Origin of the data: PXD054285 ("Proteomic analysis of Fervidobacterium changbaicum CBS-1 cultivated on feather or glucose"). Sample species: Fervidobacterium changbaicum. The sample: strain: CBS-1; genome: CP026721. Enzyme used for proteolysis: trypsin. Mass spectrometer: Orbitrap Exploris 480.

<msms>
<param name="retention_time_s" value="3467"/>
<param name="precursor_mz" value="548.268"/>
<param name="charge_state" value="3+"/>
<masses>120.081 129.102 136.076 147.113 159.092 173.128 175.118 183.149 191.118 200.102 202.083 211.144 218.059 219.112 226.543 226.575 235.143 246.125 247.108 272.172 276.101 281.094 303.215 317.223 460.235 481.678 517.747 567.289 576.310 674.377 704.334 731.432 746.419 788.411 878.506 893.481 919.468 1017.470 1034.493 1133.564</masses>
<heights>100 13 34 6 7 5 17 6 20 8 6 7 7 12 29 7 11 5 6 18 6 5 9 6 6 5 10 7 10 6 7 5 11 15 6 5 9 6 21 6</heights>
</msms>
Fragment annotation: 175.118 y(1) +R; 303.215 y(2) +K; 674.377 y(5) +ELE; 788.411 y(6) +N; 919.468 y(7) +M; 460.235 y(7)++; 1034.493 y(8) +D; 517.747 y(8)++; 1133.564 y(9) +V; 567.289 y(9)++; 219.112 b(2) +FA; 1017.470 y(8)-NH3; 704.334 y(11)-NH3++; 191.118 a(2); 200.102 int. AQ; 120.081 imm F; 136.076 imm Y
Possible sequences:
#1 FAQYVDMNELEKR (prob. 0.99)
PTMs: none
Formula: C72H111N19O23S
Calculated mass: 1641.7821 Da
Intensity explained: 60%
Backbone bonds with an ion: 8 of 12
Protein match: Polyribonucleotide nucleotidyltransferase (pnp, A0ABX5QTR9)
Location: 245-257
Organism: Fervidobacterium changbaicum
Measured neutral mass: 1641.782 Da
Order not shown by the fragments: F1-A2, Q3-Y4, E9-E11